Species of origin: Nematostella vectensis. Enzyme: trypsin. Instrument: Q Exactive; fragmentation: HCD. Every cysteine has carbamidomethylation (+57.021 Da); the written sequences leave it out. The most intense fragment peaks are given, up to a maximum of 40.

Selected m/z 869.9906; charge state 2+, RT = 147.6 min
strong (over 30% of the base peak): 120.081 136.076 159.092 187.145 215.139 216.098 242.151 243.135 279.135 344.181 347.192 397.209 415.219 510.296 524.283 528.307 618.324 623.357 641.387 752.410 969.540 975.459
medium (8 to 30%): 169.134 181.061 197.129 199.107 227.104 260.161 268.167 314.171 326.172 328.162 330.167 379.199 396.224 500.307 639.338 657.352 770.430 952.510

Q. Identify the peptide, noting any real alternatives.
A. {"TIEAILEPVAQQVSQL": "very high, 99%"}

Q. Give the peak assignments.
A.
* 187.145 = a2
* 197.129 = b2-H2O
* 199.107 = internal EP-CO
* 215.139 = b2
* 216.098 = internal SQ
* 227.104 = internal EP
* 242.151 = y2-H2O
* 243.135 = y2-NH3
* 260.161 = y2
* 268.167 = internal PVA
* 314.171 = internal IEA
* 326.172 = b3-H2O
* 328.162 = internal AQQ
* 330.167 = y3-NH3
* 344.181 = b3
* 347.192 = y3
* 396.224 = internal PVAQ
* 397.209 = b4-H2O
* 415.219 = b4
* 500.307 = a5
* 510.296 = b5-H2O
* 524.283 = internal PVAQQ
* 528.307 = b5
* 641.387 = b6
* 770.430 = b7
* 952.510 = y9-NH3
* 969.540 = y9

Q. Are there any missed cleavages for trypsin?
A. Missed sites: 0.

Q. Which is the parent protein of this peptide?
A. Vinculin (NEMVEDRAFT_v1g245872, A7SKI3), residues 8 to 23.